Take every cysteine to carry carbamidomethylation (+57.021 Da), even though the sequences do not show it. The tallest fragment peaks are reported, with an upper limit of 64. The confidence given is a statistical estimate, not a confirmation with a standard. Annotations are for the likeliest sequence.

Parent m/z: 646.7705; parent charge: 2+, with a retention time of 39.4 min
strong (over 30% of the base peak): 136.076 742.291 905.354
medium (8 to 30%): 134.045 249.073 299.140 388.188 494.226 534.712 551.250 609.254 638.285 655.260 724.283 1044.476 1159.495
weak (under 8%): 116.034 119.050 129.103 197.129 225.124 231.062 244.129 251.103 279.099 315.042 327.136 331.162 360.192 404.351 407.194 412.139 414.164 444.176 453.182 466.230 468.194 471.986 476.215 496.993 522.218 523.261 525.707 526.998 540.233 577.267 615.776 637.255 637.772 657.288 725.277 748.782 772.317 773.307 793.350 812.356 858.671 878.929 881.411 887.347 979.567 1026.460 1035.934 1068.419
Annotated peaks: y_1-H2O at 116.034 | y_1 at 134.045 | imm. Y at 136.076 | a_2 at 197.129 | b_2 at 225.124 | y_2-H2O at 231.062 | int DK at 244.129 | y_2 at 249.073 | int YS at 251.103 | int YD at 279.099 | int YY-CO at 299.140 | int YY at 327.136 | int SDK at 331.162 | a_3 at 360.192 | b_3 at 388.188 | int DKY at 407.194 | y_3 at 412.139 | int YYS at 414.164 | y_7-H2O++ at 444.176 | y_7++ at 453.182 | int YSDK at 494.226 | y_4-H2O at 522.218 | a_4 at 523.261 | y_8-H2O++ at 525.707 | y_8++ at 534.712 | y_4 at 540.233 | b_4 at 551.250 | y_5-H2O at 637.255 | p-H2O++ at 637.772 | b_5 at 638.285 | y_5 at 655.260 | y_6-H2O at 724.283 | y_6 at 742.291 | b_7 at 881.411 | y_7-H2O at 887.347 | y_7 at 905.354 | b_8-H2O at 1026.460 | b_8 at 1044.476 | y_8 at 1068.419 | b_9 at 1159.495
Candidate: (pyro)-QIYYSDKYDD
Assignment confidence: near certain
Formula: C59H77N11O22
Monoisotopic mass: 1291.5245 Da
Explained intensity: 86%
Bonds covered: 8 of 9
Protein: Cyclin-dependent kinases regulatory subunit 1 (CKS1B, P61024)
Location: 5-14
Organism: Homo sapiens
Neutral mass: 1291.526 Da

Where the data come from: Organism of origin: Homo sapiens. The technique used to fragment the peptides was HCD.